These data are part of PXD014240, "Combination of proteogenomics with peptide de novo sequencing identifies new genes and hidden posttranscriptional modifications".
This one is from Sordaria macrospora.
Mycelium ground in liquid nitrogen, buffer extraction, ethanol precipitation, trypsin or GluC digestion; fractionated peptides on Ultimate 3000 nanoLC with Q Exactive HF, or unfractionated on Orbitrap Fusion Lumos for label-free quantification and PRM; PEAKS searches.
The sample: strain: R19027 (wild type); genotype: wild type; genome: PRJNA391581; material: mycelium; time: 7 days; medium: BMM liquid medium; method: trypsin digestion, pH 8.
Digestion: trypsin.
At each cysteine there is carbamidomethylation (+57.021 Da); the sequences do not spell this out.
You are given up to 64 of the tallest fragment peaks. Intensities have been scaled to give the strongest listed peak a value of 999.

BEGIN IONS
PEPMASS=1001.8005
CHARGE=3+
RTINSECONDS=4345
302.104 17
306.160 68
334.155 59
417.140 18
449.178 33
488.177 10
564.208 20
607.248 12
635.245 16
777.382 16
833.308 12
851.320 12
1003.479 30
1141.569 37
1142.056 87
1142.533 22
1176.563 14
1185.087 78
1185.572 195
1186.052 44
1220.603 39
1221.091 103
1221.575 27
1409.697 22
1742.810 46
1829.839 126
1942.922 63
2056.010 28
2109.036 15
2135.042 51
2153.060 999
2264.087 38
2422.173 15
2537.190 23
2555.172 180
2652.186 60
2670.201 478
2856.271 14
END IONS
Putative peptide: FWDDASEPLLSGFEYSRPENSQTTAR
Conf.: 0.99
Could also be: none close
PTMs: none | Chemical formula: C132H191N35O46 | Theoretical neutral mass: 3002.3682 Da | Precursor error: +3.8 ppm | Intensity explained: 76% | Bond coverage: 11 of 25 | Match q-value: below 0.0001 | Species: Sordaria macrospora | Observed mass: 3002.380 Da
Fragment matches: [(306.160, "a2"), (334.155, "b2"), (417.140, "int. WDD"), (449.178, "b3"), (488.177, "int. WDDA"), (564.208, "b4"), (607.248, "a5"), (635.245, "b5"), (777.382, "y7"), (833.308, "b7-18"), (851.320, "b7"), (1003.479, "y9"), (1176.563, "y21-17^2+"), (1742.810, "y15"), (1829.839, "y16"), (1942.922, "y17"), (2056.010, "y18"), (2135.042, "y19-18"), (2153.060, "y19"), (2264.087, "y20-18"), (2422.173, "y22-18"), (2537.190, "y23-18"), (2555.172, "y23"), (2670.201, "y24")]